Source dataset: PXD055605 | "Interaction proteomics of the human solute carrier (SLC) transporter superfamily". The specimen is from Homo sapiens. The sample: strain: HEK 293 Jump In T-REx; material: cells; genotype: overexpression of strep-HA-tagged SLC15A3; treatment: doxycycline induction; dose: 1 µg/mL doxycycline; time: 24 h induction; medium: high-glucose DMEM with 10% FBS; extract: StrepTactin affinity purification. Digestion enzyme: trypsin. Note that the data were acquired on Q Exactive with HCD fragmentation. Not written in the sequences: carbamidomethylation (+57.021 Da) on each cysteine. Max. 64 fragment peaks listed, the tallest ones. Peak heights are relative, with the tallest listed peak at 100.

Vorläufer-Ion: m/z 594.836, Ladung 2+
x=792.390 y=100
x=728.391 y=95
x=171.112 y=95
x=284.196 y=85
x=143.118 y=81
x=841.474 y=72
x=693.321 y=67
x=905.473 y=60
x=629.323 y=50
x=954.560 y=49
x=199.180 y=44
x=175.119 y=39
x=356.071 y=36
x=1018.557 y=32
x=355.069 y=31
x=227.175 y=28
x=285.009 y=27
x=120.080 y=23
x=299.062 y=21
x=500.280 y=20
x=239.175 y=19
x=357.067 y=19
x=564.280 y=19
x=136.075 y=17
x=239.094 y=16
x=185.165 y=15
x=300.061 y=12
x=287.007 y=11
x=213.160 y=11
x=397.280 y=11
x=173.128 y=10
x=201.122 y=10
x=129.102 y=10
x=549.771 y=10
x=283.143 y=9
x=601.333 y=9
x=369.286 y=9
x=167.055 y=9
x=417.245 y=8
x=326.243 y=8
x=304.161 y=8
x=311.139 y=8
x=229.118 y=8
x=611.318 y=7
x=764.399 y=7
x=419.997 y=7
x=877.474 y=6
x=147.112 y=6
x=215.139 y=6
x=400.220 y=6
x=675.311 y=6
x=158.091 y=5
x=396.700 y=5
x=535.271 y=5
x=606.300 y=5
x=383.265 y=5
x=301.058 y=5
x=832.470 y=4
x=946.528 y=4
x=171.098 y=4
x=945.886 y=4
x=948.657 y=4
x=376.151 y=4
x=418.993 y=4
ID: AVLLVEM(ox)LER (prob. 0.99)
Theoretical neutral mass: 1187.6584 Da
Explained intensity: 73%
Bond coverage: 8 of 9
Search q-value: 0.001
Taxon: Homo sapiens
Peptide ends: one end was not made by the enzyme
Stretches of unproven order: A1-V2
Interpreted peaks:
a2	143.118
y1-NH3	158.091
b2	171.112
y1	175.119
VL-CO internal	185.165
LL-CO internal	199.180
VE-CO internal	201.122
VL internal	213.160
LL internal	227.175
VE internal	229.118
b3	284.196
y2	304.161
VLL internal	326.243
a4	369.286
VEM(ox) internal	376.151
y6++	396.700
b4	397.280
y3-NH3	400.220
y3	417.245
y4-CH4SO	500.280
y4	564.280
y5-CH4SO	629.323
y5-H2O	675.311
y5	693.321
y6-CH4SO	728.391
y6	792.390
y7-CH4SO	841.474
y7	905.473
y8-CH4SO	954.560
y8	1018.557